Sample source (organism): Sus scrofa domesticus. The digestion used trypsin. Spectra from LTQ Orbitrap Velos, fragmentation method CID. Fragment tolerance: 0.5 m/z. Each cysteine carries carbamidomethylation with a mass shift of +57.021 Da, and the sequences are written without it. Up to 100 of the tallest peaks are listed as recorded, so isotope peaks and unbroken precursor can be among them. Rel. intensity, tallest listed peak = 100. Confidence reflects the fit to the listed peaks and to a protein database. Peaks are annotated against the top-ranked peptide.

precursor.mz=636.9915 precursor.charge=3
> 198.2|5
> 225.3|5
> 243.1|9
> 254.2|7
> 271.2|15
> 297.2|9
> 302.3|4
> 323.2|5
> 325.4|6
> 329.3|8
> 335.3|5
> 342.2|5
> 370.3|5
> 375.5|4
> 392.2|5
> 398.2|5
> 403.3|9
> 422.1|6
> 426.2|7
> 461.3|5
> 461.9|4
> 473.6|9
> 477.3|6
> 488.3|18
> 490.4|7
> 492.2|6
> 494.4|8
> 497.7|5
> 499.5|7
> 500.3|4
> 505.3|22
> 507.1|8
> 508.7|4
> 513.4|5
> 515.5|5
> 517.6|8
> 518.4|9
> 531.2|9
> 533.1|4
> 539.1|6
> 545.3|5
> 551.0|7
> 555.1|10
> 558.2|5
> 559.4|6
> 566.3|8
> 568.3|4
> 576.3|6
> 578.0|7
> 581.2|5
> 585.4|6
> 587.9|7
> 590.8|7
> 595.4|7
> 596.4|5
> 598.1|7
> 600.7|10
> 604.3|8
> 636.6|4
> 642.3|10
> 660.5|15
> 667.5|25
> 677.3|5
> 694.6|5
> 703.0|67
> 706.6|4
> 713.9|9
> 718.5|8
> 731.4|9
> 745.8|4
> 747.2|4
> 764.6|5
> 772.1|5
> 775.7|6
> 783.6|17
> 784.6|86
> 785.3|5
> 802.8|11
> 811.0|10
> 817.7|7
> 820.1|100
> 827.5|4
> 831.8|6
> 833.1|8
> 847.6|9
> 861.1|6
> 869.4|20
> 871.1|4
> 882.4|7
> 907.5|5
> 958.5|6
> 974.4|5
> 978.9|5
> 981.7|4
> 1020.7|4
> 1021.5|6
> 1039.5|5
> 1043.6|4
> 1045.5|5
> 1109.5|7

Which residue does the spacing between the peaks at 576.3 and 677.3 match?
The gap is 101.0, which matches threonine (T), residue mass 101.0.

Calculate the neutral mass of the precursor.
Evaluating 3 × (m/z − 1.00728) gives 1907.953 Da.

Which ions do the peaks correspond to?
[(329.3, "y3 +PGR"), (604.3, "y5 +KM(+15.99)"), (667.5, "y13²⁺"), (703.0, "y14²⁺ +A"), (784.6, "y15²⁺ +Y"), (820.1, "y16²⁺ +A"), (869.4, "y17²⁺ +V"), (271.2, "b3 +GNV"), (342.2, "b4 +A"), (505.3, "b5 +Y"), (576.3, "b6 +A"), (677.3, "b7 +T"), (811.0, "y16-H2O²⁺"), (488.3, "b5-NH3"), (243.1, "a3")]

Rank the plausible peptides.
GNVAYATSTGGIVNKM(+15.99)PGR (0.99)

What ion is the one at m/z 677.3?
Assignment for m/z 677.3: b7, i.e. the first 7 residues (GNVAYAT), charge 1+.

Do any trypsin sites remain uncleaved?
1 missed: after K15.